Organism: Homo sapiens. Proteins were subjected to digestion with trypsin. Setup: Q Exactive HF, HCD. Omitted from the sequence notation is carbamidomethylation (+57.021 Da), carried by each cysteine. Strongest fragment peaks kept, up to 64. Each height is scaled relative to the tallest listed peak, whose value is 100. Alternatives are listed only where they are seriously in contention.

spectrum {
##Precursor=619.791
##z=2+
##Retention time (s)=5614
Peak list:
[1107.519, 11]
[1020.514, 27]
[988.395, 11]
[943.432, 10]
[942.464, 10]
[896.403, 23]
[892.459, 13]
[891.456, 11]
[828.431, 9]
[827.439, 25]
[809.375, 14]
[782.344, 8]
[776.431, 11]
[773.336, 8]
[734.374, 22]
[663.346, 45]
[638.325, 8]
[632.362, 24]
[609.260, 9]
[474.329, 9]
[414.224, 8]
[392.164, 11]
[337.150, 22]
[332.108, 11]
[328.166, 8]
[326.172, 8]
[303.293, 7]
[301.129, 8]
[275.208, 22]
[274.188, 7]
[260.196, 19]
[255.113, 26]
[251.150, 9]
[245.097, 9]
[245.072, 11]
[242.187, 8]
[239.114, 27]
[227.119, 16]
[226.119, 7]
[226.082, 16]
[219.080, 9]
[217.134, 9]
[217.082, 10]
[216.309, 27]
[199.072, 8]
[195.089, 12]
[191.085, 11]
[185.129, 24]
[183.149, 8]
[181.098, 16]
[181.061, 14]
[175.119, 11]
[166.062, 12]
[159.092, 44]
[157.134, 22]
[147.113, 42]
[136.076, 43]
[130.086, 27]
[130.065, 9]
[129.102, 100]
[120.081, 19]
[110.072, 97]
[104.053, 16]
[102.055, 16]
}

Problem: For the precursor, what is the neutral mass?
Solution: (m/z − 1.00728) × 2 = 1237.567 Da.

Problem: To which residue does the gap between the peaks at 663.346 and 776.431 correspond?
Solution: Gap: 113.085 | Match: leucine or isoleucine (L/I) | Residue mass: 113.084

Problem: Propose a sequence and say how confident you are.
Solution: MSEDLPYEVR, very high, 99%

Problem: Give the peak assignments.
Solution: 102.055 is immonium E; 104.053 is immonium M; 136.076 is immonium Y; 175.119 is y1; 191.085 is a2; 219.080 is b2; 274.188 is y2; 663.346 is y5; 776.431 is y6; 891.456 is y7
Looks chimeric with: M[Oxidation]PFPVNHGASSEDTLLK (3+), giving 147.113 is y1; 245.097 is b2; 260.196 is y2; 392.164 is b3; 474.329 is y4; 892.459 is y8; 896.403 is b8